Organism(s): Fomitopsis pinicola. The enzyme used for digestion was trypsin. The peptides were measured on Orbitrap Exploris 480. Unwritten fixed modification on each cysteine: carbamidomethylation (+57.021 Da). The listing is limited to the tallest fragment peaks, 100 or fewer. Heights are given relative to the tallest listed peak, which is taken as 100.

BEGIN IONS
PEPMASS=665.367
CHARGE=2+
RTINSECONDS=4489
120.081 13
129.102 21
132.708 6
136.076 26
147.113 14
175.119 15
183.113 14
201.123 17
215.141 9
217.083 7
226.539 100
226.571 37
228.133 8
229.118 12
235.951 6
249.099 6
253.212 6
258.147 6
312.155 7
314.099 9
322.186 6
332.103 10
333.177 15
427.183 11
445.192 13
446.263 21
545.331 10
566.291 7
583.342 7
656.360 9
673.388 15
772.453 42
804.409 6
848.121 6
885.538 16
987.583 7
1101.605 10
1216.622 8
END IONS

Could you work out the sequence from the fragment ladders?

The precursor has m/z 665.367 and charge 2+, which gives a neutral mass of 1328.719 Da.

The y series is read from the C-terminus and starts from water plus a proton (19.018):
y1 147.113: +128.095 = K
y ion 333.177: +186.064 = a gap consistent with W, or A + D, or E + G
y ion 446.263: +113.086 = L/I
y ion 545.331: +99.068 = V
y ion 673.388: +128.057 = Q
y ion 772.453: +99.065 = V
y ion 885.538: +113.085 = L/I
y ion 1101.605: +216.067 = a gap consistent with D + T, or E + S
y ion 1216.622: +115.017 = D
The whole peptide (MH+) lies 113.10 above the last y ion, matching L/I

The b series is read from the N-terminus and starts from a proton (1.007):
b2 229.118: +228.111 = a gap consistent with D + L/I, or E + V, or M + P
b4 445.192: +216.074 = a gap consistent with D + T, or E + S

The steps fix LD<gap 216.074>LVQVL<gap 186.064>K, where a mass stands for residues that they leave open. Any L could be I.

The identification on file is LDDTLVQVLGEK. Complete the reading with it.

The gap of 216.074 is DT, calculated 216.075.
The gap of 186.064 is GE, calculated 186.064.
The whole peptide comes to 1328.719 Da, against 1328.719 measured.

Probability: 0.99
Fragment annotation: 129.102 y1-H2O | 147.113 y1 | 201.123 a2 | 229.118 b2 | 258.147 y2-H2O | 333.177 y3 | 427.183 b4-H2O | 445.192 b4 | 446.263 y4 | 545.331 y5 | 656.360 precursor-H2O++ | 673.388 y6 | 772.453 y7 | 885.538 y8 | 1101.605 y10 | 1216.622 y11